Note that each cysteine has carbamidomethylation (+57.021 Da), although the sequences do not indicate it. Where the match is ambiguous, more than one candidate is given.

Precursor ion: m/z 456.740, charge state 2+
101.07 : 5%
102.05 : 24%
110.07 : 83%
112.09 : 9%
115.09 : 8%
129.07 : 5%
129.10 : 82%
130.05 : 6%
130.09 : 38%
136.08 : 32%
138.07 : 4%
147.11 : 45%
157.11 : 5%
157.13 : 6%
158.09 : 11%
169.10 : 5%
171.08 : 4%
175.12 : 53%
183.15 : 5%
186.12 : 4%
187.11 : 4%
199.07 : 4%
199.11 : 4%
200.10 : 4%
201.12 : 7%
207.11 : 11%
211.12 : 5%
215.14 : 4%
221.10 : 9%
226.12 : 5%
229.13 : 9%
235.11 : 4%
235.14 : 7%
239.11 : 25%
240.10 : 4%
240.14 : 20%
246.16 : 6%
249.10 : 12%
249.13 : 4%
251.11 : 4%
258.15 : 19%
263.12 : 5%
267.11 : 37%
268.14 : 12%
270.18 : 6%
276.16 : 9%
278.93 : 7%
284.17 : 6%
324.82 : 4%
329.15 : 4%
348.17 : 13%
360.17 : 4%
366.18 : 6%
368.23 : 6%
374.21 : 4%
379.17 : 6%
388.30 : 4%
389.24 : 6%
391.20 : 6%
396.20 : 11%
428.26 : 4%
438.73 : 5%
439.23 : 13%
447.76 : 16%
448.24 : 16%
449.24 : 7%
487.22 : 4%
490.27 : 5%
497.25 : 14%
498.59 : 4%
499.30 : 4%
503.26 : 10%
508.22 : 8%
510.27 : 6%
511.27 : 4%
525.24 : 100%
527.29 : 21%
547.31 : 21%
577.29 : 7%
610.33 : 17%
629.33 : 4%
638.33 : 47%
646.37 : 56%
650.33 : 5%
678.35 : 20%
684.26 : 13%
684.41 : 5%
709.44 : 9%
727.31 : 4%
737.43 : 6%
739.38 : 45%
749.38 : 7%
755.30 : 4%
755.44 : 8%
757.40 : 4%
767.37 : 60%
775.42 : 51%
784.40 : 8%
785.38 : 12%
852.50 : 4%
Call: HEVVAMAR (confidence 0.99)
PTMs: none | Elemental formula: C38H65N13O11S | Matched intensity: 31% | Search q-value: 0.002 | Measured neutral mass: 911.465 Da
Assigned peaks: 102.05 (imm E); 110.07 (imm H); 112.09 (imm R-NH3); 157.11 (y1-H2O); 158.09 (y1-NH3); 175.12 (y1); 229.13 (y2-NH3); 239.11 (a2); 246.16 (y2); 249.10 (b2-H2O); 267.11 (b2); 270.18 (VVA internal); 348.17 (b3-H2O); 360.17 (y3-NH3); 366.18 (b3); 547.31 (y5); 646.37 (y6); 757.40 (y7-H2O); 775.42 (y7)

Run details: Sample species: Homo sapiens. Conditions of this sample: strain: HEK293T; material: Myc-BRD4 immunoprecipitate gel band; genotype: overexpression of Myc-BRD4. Digestion of the proteins employed trypsin. MS/MS on Orbitrap Fusion Lumos, fragmentation by HCD.